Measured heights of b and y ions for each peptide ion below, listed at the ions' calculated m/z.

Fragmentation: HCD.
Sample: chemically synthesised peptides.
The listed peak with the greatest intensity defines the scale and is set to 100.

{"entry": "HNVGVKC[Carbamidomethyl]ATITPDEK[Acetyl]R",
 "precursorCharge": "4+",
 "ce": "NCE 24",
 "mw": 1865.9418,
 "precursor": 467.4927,
 "MZ": [175.119, 252.109, 323.164, 343.677, 345.224, 351.178, 394.201, 394.541, 408.199, 433.719, 474.267, 484.243, 507.267, 540.785, 577.302, 589.294, 591.308, 635.362, 686.347, 787.394],
 "int": [2, 5, 4, 93, 6, 4, 10, 35, 3, 3, 13, 21, 25, 27, 5, 18, 9, 4, 100, 6],
 "ann": ["y1", "b2", "b9³⁺", "y5²⁺", "y2", "b3", "y6²⁺", "b11³⁺", "b4", "b8²⁺", "y3", "b9²⁺", "b5", "b10²⁺", "y15³⁺", "y4", "b11²⁺", "b6", "y5", "y6"]}

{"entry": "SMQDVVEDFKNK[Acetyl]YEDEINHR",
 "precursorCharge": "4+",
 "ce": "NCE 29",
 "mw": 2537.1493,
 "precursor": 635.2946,
 "MZ": [175.119, 219.080, 270.156, 312.178, 334.677, 347.138, 392.191, 426.221, 456.712, 462.165, 538.244, 539.305, 545.602, 561.234, 583.945, 623.297, 626.959, 659.982, 660.302, 668.347, 680.318, 693.004, 731.347, 732.345, 744.365, 774.033, 783.374, 817.900, 875.413, 912.417, 939.935, 989.469, 1039.003, 1075.480, 1096.516, 1245.586, 1359.629],
 "int": [12, 49, 3, 10, 5, 8, 15, 35, 4, 14, 11, 25, 28, 9, 8, 9, 29, 56, 71, 17, 19, 21, 25, 4, 24, 29, 37, 47, 64, 28, 100, 78, 24, 28, 15, 3, 10],
 "ann": ["y1", "b2", "y4²⁺", "y2", "y5²⁺", "b3", "y6²⁺", "y3", "y7²⁺", "b4", "y8²⁺", "y4", "y12³⁺", "b5", "y13³⁺", "y9²⁺", "y14³⁺", "y15³⁺", "b6", "y5", "y10²⁺", "y16³⁺", "y17³⁺", "b12²⁺", "y11²⁺", "y18³⁺", "y6", "y12²⁺", "y13²⁺", "y7", "y14²⁺", "y15²⁺", "y16²⁺", "y8", "y17²⁺", "y9", "y10"]}

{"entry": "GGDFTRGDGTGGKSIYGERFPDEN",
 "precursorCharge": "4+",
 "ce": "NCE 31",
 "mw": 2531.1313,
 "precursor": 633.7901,
 "MZ": [115.050, 133.061, 230.077, 262.103, 377.146, 432.186, 474.183, 563.744, 603.779, 620.286, 621.251, 634.294, 637.970, 647.295, 685.656, 686.992, 703.837, 719.343, 757.686, 768.361, 777.353, 784.871, 785.368, 800.700, 806.343, 806.703, 863.364, 906.395, 963.417, 964.412, 1021.433, 1029.985, 1078.455, 1126.480, 1136.025, 1206.550, 1239.564, 1326.596],
 "int": [21, 100, 26, 3, 2, 1, 7, 2, 5, 2, 3, 20, 16, 18, 1, 9, 10, 16, 44, 12, 4, 5, 9, 43, 8, 8, 3, 2, 7, 10, 4, 1, 6, 6, 1, 1, 1, 2],
 "ann": ["b2", "y1", "b3", "y2", "b4", "b9²⁺", "y4", "y9²⁺", "b13²⁺", "y10²⁺", "y5", "b6", "b19³⁺", "b14²⁺", "y19³⁺", "b20³⁺", "b15²⁺", "b21³⁺", "b22³⁺", "y21³⁺", "y6", "y14²⁺", "b16²⁺", "b23³⁺", "b8", "y22³⁺", "b9", "y7", "y8", "b10", "b11", "b20²⁺", "b12", "y9", "b22²⁺", "b13", "y10", "y11"]}

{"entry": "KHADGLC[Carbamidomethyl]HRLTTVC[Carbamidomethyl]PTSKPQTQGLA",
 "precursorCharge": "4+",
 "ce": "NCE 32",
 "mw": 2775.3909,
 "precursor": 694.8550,
 "MZ": [203.139, 260.160, 266.161, 337.198, 452.225, 464.238, 489.267, 497.261, 509.247, 550.605, 564.306, 594.806, 622.331, 644.322, 645.330, 695.854, 714.378, 745.388, 763.384, 797.067, 825.404, 839.753, 858.760, 924.454, 929.505, 967.970, 1030.553, 1032.017, 1127.605],
 "int": [23, 7, 17, 7, 20, 7, 4, 9, 3, 19, 7, 3, 4, 7, 11, 46, 16, 100, 4, 10, 47, 6, 27, 11, 9, 13, 4, 7, 11],
 "ann": ["y2", "y3", "b2", "b3", "b4", "b12³⁺", "y5", "b13³⁺", "b5", "b14³⁺", "y11²⁺", "b10²⁺", "b6", "y12²⁺", "b11²⁺", "b12²⁺", "y7", "b13²⁺", "b20³⁺", "b21³⁺", "b14²⁺", "b22³⁺", "b23³⁺", "b16²⁺", "y9", "b17²⁺", "y10", "b18²⁺", "y11"]}

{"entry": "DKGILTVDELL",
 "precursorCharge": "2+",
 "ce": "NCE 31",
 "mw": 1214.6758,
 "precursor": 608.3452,
 "MZ": [132.102, 244.129, 245.186, 301.151, 374.229, 414.235, 421.735, 486.256, 489.255, 527.319, 588.324, 628.366, 689.372, 727.435, 802.456, 842.462, 971.504, 1084.589],
 "int": [54, 5, 39, 3, 1, 24, 4, 4, 2, 25, 1, 17, 2, 21, 2, 33, 100, 25],
 "ann": ["y1", "b2", "y2", "b3", "y3", "b4", "b8²⁺", "b9²⁺", "y4", "b5", "y5", "b6", "y6", "b7", "y7", "b8", "b9", "b10"]}

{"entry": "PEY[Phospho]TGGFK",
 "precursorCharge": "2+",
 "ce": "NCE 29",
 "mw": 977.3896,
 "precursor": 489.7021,
 "MZ": [147.113, 227.103, 294.181, 351.203, 408.224, 470.132, 509.272, 571.180, 628.201, 685.223, 752.302, 832.291, 881.344],
 "int": [44, 34, 14, 9, 12, 33, 18, 10, 4, 18, 82, 10, 100],
 "ann": ["y1", "b2", "y2", "y3", "y4", "b3", "y5", "b4", "b5", "b6", "y6", "b7", "y7"]}

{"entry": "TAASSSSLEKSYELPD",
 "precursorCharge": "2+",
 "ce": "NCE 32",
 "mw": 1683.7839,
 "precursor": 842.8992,
 "MZ": [173.092, 231.098, 244.129, 331.161, 344.182, 834.384, 851.415, 980.457, 1049.511, 1212.574, 1341.617, 1454.701],
 "int": [10, 100, 6, 2, 6, 3, 2, 2, 2, 2, 8, 9],
 "ann": ["b2", "y2", "b3", "b4", "y3", "b9", "y7", "y8", "b11", "b12", "b13", "b14"]}

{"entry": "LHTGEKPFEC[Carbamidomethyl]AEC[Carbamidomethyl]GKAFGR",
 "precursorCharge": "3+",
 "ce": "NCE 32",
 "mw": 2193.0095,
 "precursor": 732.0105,
 "MZ": [175.119, 232.140, 251.150, 352.198, 379.209, 398.200, 450.246, 520.264, 600.279, 635.362, 700.319, 764.837, 795.393, 828.885, 921.917, 924.436, 972.441, 995.473, 1155.503, 1284.546, 1431.614, 1528.667],
 "int": [14, 11, 100, 10, 8, 12, 24, 7, 6, 23, 7, 40, 39, 24, 22, 29, 74, 25, 21, 10, 9, 48],
 "ann": ["y1", "y2", "b2", "b3", "y3", "y7²⁺", "y4", "b9²⁺", "b10²⁺", "y6", "b12²⁺", "y13²⁺", "y7", "y14²⁺", "y16²⁺", "y8", "y17²⁺", "y9", "y10", "y11", "y12", "y13"]}

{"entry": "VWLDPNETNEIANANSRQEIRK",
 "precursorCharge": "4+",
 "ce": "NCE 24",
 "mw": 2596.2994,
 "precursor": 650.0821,
 "MZ": [147.113, 286.155, 399.239, 467.264, 514.266, 548.292, 551.310, 581.975, 608.331, 643.850, 695.354, 700.392, 725.362, 733.696, 764.913, 771.391, 821.935, 833.418, 854.404, 872.458, 936.980, 955.452, 1042.528, 1198.537],
 "int": [1, 51, 8, 6, 18, 6, 2, 9, 27, 100, 76, 41, 8, 38, 25, 46, 41, 8, 15, 18, 6, 5, 7, 10],
 "ann": ["y1", "b2", "b3", "y12³⁺", "b4", "y14³⁺", "y9²⁺", "y15³⁺", "y10²⁺", "y11²⁺", "y18³⁺", "y12²⁺", "b6", "y19³⁺", "y13²⁺", "y20³⁺", "y14²⁺", "y21³⁺", "b7", "y15²⁺", "y16²⁺", "b8", "y18²⁺", "b10"]}

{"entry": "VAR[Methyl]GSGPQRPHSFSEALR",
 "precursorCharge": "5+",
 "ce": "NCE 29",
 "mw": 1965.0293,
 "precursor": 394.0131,
 "MZ": [171.113, 175.119, 180.124, 271.656, 288.203, 359.240, 386.548, 415.558, 443.234, 462.262, 464.581, 485.283, 488.283, 493.592, 494.592, 510.789, 542.305, 560.285, 575.315, 579.318, 600.318, 622.834, 664.347, 696.368, 722.383, 739.884, 809.415],
 "int": [1, 47, 2, 12, 40, 76, 18, 25, 23, 12, 4, 3, 38, 8, 3, 12, 40, 5, 100, 41, 6, 24, 3, 5, 16, 2, 7],
 "ann": ["b2", "y1", "y3²⁺", "b6²⁺", "y2", "y3", "b11³⁺", "b12³⁺", "y11³⁺", "b9²⁺", "b13³⁺", "b5", "y4", "b14³⁺", "y13³⁺", "b10²⁺", "b6", "b16³⁺", "y5", "b11²⁺", "y10²⁺", "b12²⁺", "y11²⁺", "b13²⁺", "y6", "b14²⁺", "y7"]}

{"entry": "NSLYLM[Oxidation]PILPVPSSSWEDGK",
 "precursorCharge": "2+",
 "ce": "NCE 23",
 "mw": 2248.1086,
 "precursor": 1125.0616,
 "MZ": [204.134, 315.166, 319.161, 448.204, 478.230, 591.314, 634.283, 721.315, 738.349, 756.391, 829.908, 886.450, 948.486, 967.982, 992.432, 1024.524, 1061.570, 1188.553, 1257.691, 1301.637, 1511.774, 1658.809],
 "int": [7, 13, 2, 2, 20, 23, 2, 39, 87, 9, 23, 10, 25, 16, 79, 8, 51, 100, 33, 33, 98, 14],
 "ann": ["y2", "b3", "y3", "y4", "b4", "b5", "y5", "y6", "b6", "y14²⁺", "y15²⁺", "y16²⁺", "b8", "y17²⁺", "y9", "y18²⁺", "b9", "y11", "b11", "y12", "y14", "y15"]}

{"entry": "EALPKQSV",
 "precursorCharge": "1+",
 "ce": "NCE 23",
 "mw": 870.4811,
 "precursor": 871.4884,
 "MZ": [333.177, 461.272, 539.319, 558.325, 667.377, 671.409, 742.446, 754.409],
 "int": [2, 1, 5, 100, 19, 10, 3, 11],
 "ann": ["y3", "y4", "b5", "y5", "b6", "y6", "y7", "b7"]}

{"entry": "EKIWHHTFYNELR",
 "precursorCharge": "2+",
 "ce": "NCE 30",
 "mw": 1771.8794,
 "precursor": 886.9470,
 "MZ": [175.119, 258.145, 288.203, 371.229, 531.289, 540.275, 557.308, 608.797, 694.367, 701.836, 743.349, 758.378, 822.426, 831.426, 841.420, 942.468, 1079.542, 1216.586, 1402.665],
 "int": [15, 7, 27, 27, 6, 6, 9, 22, 35, 22, 5, 20, 13, 14, 22, 48, 100, 58, 15],
 "ann": ["y1", "b2", "y2", "b3", "y4", "b8²⁺", "b4", "y9²⁺", "b5", "y10²⁺", "b11²⁺", "y11²⁺", "y12²⁺", "b6", "y6", "y7", "b8", "y9", "y10"]}

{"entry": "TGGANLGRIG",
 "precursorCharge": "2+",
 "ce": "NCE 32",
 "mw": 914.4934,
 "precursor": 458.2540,
 "MZ": [159.076, 189.123, 216.098, 287.135, 345.224, 364.196, 401.178, 402.246, 514.262, 515.330, 629.373, 700.410, 727.385, 757.432, 814.453],
 "int": [38, 7, 53, 7, 7, 3, 4, 100, 2, 49, 81, 27, 5, 56, 44],
 "ann": ["b2", "y2", "b3", "b4", "y3", "b8²⁺", "b5", "y4", "b6", "y5", "y6", "y7", "b8", "y8", "y9"]}